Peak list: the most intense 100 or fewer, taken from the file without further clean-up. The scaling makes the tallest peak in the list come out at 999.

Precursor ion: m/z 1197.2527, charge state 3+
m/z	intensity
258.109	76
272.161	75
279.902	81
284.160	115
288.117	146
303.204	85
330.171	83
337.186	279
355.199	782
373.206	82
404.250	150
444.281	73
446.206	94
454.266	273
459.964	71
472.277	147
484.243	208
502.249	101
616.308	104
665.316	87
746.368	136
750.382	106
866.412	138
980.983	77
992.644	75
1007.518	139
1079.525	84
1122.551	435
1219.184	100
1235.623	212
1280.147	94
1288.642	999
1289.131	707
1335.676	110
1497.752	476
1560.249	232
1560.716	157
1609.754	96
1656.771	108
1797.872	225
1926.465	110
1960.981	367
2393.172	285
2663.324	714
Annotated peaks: [(303.204, "y3 +VGK"), (404.250, "y4 +T"), (750.382, "y7 +SMQ"), (1007.518, "y9 +KE"), (1122.551, "y10 +D"), (1235.623, "y11 +L"), (1497.752, "y13 +YV"), (1797.872, "y16 +SNV"), (1960.981, "y17 +Y"), (980.983, "y17++"), (1288.642, "y23++"), (2663.324, "y24 +S"), (272.161, "b3 +VAT"), (373.206, "b4 +T"), (472.277, "b5 +V"), (1280.147, "y23-NH3++"), (355.199, "b4-H2O"), (454.266, "b5-H2O"), (746.368, "b7-H2O"), (444.281, "a5"), (446.206, "int. PYGQ"), (616.308, "int. PYGQGL")]
Peptide matches:
1) VATTVEYYSPYGQGLYSNVYVLDKESMQTVGK (90%)
Modifications: none | Matched intensity: 63% | Bond coverage: 14 of 31 | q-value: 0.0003 | From protein: Beta propeller domain containing protein (NVIE_002220, A0A060HML7) | Position in protein: 486-517

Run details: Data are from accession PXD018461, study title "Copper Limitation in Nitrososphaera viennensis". Sample organism: Nitrososphaera viennensis EN76. The sample: strain: EN76; material: cells; treatment: copper limitation (TETA chelator); time: 13 days; extract: TRIzol protein extract. Proteolysis was carried out with trypsin. Measured on Q Exactive Plus. The peak lists were processed by MaxQuant, which moves fragments of known charge to their 1+ m/z.